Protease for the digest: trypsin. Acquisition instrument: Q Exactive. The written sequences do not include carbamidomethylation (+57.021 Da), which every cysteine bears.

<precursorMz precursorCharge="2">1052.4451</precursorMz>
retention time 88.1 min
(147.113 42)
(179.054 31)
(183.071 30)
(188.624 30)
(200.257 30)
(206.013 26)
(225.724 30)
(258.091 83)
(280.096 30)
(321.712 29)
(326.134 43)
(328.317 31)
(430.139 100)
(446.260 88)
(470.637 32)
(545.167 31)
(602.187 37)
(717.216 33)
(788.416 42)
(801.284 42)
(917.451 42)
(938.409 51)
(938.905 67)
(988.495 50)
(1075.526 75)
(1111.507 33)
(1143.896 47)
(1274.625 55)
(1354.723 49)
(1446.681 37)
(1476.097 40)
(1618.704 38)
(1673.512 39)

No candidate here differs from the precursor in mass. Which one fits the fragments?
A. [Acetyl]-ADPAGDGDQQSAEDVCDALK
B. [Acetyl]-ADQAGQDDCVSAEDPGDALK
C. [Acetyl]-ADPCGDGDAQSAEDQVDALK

[Acetyl]-ADPCGDGDAQSAEDQVDALK, listed as C.

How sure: 0.99
Peak assignments: 147.113 is y1; 326.134 is b3; 430.139 is internal DPCG; 446.260 is y4; 602.187 is internal PCGDGD; 788.416 is y7; 917.451 is y8; 938.409 is y18^2; 938.905 is y18^2 M+1; 988.495 is y9; 1075.526 is y10; 1274.625 is y12; 1446.681 is y14; 1618.704 is y16